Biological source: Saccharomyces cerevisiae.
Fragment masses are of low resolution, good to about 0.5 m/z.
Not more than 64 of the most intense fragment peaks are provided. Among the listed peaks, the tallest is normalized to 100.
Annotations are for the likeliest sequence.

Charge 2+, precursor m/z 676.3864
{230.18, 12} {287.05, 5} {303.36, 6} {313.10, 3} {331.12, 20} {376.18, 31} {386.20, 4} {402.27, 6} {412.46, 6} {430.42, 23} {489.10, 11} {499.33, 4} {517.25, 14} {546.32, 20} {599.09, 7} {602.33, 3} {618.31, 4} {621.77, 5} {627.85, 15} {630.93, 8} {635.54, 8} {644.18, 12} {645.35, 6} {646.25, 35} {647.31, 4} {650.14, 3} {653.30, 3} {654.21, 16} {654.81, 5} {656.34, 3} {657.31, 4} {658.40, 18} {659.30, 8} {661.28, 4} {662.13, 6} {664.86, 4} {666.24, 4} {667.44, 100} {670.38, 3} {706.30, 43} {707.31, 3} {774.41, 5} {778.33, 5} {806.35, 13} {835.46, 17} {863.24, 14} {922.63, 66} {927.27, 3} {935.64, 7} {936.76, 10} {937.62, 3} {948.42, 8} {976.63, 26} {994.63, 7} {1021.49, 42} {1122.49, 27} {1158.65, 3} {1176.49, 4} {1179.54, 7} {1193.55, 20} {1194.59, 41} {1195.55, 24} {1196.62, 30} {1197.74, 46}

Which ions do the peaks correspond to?
a1: 303.36
b1: 331.12
y1: 376.18
a2: 402.27
b2: 430.42
y2 or a3: 489.10
b3-H2O: 499.33
b3: 517.25
y3: 546.32
a4: 618.31
b4: 646.25
b4 M+1: 647.31
prec-H2O++: 667.44
y4: 706.30
y4 M+1: 707.31
a5: 778.33
b5: 806.35
y5: 835.46
b6: 863.24
y6: 922.63
a7: 948.42
b7: 976.63
y7: 1021.49

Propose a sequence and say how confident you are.
[TMT6plex]-TVSEC[Carbamidomethyl]GLK[TMT6plex] [0.99]

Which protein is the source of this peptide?
UV excision repair protein RAD23 (RAD23, P32628), residues 56 to 63.

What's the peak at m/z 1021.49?
That's y7 at m/z 1021.49, in other words the last 7 residues (VSECGLK), charge 1+.

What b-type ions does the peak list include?
b1, b2, b3, b4, b5, b6 and b7.

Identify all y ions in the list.
y1, y3, y4, y5, y6 and y7.